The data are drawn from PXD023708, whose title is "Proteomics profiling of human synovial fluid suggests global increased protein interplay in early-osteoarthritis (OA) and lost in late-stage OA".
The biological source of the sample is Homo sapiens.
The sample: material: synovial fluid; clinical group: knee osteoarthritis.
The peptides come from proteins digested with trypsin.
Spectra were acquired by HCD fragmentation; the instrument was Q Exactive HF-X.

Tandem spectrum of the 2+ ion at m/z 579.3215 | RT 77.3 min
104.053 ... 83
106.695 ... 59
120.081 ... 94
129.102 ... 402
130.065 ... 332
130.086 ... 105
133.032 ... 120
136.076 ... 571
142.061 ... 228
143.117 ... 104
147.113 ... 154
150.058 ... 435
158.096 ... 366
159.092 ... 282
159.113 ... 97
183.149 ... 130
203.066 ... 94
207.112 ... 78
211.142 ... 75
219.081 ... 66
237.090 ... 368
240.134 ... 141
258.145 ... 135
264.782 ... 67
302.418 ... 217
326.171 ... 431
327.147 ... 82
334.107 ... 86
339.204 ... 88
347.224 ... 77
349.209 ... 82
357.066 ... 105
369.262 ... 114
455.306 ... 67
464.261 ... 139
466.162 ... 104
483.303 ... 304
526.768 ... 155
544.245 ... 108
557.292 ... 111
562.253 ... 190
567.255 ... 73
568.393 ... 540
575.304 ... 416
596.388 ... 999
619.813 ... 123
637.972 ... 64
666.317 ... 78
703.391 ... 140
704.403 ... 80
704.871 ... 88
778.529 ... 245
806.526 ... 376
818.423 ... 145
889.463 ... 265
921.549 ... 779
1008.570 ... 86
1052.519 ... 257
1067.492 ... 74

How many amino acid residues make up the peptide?
A total of 10 residues.

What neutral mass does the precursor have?
1156.628 Da, calculated as (m/z − 1.00728) × 2.

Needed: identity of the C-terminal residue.
Methionine (M).

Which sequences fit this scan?
RVINLPLDSM
Assignment confidence: confident, 99%
Also possible: none

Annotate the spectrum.
150.058	y1
237.090	y2
562.253	y5
369.262	b3
483.303	b4
596.388	b5
347.224	b6²⁺
806.526	b7
921.549	b8
219.081	y2-H2O
334.107	y3-H2O
544.245	y5-H2O
455.306	a4
568.393	a5
778.529	a7
326.171	PLD internal
104.053	immonium M

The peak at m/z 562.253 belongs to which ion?
The peak at m/z 562.253 is y5: the last 5 residues (PLDSM), charge 1+.

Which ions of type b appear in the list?
b3, b4, b5, b6, b7 and b8.